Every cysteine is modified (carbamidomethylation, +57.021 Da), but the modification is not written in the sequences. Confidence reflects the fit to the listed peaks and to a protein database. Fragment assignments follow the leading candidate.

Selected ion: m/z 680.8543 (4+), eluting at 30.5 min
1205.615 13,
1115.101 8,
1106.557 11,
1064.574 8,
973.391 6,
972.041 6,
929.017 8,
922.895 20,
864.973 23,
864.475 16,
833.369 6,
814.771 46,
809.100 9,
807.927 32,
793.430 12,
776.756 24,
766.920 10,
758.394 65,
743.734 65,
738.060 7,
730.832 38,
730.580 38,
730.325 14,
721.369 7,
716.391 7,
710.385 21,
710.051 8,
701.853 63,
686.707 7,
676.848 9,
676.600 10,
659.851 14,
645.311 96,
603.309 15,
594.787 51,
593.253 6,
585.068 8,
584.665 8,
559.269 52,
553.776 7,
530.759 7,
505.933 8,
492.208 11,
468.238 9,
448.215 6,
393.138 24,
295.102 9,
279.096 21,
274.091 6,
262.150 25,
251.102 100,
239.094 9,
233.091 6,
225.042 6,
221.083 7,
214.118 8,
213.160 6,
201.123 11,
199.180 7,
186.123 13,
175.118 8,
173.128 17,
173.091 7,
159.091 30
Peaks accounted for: y1 at 175.118 | y2 at 262.150 | y4 at 448.215 | y7 at 833.369 | y9++ at 530.759 | y10++ at 559.269 | y11++ at 594.787 | y12++ at 645.311 | y13++ at 701.853 | y13+++ at 468.238 | y14++ at 758.394 | y14+++ at 505.933 | y15++ at 807.927 | y16++ at 864.475 | y18++ at 972.041 | y20++ at 1064.574 | y20+++ at 710.051 | y21++ at 1115.101 | y21+++ at 743.734 | y22+++ at 776.756 | y23+++ at 814.771 | b2 at 279.096 | b3 at 393.138 | b4 at 492.208 | b5 at 593.253 | b10++ at 553.776 | b11 at 1205.615 | b11++ at 603.309 | b12++ at 659.851 | b13++ at 716.391 | b14++ at 766.920 | b15-H2O++ at 793.430 | a2 at 251.102 | prec-NH3++++ at 676.600 | internal-TA at 173.091 | internal-VT-CO at 173.128 | internal-NV-CO at 186.123 | internal-VT at 201.123 | internal-LV at 213.160 | internal-NV at 214.118 | prec-NH3++++ isotope at 676.848 | y16++ isotope at 864.973
Match: DYNVTANSKLVIITAGARQQEGESR - 99%
Mods: none; Elemental formula: C114H190N36O41; Theoretical neutral mass: 2719.3889 Da; Cleavages seen: 17 of 24; Neutral mass: 2719.388 Da

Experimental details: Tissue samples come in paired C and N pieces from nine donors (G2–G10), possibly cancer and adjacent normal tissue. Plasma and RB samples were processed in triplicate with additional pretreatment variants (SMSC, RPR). The protease here was trypsin. Fragmentation type: HCD.